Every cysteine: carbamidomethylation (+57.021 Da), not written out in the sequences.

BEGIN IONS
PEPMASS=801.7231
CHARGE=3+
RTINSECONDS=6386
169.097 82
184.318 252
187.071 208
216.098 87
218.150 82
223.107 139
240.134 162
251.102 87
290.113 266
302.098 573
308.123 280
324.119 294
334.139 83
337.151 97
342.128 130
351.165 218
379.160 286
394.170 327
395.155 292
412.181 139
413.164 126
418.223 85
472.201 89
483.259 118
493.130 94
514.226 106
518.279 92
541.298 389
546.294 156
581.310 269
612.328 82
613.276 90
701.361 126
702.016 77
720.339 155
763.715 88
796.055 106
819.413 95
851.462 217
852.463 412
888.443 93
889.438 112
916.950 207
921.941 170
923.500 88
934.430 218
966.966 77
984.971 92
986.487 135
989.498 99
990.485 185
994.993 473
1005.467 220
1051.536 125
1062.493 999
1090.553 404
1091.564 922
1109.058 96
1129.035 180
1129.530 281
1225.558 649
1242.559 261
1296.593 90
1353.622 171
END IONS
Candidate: DADIGVAEAERDAGIREAECKK
ID confidence: strong, 90%
Alternative assignments: nothing close
Chemical formula: C97H163N31O38S
Share of listed intensity explained: 33%
Neutral mass: 2402.147 Da
Peak identities:
mz,ion
187.071,b2
302.098,b3
472.201,b5
581.310,y10^2
613.276,b12-NH3^2
701.361,y19^3
796.055,p-NH3^3
916.950,y16^2
984.971,b19^2
986.487,y18-NH3^2
994.993,y18^2
1051.536,y19^2
1090.553,y9
1109.058,y20^2
1129.035,b21^2
1129.530,b21^2 isotope
1225.558,b12-NH3
1242.559,b12
1296.593,b13-NH3

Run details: Organism of origin: Homo sapiens. Recorded for this sample: material: high-grade serous ovarian tumour tissue; clinical group: high-grade serous ovarian cancer. Cleavage enzyme: trypsin. Fragmented by HCD.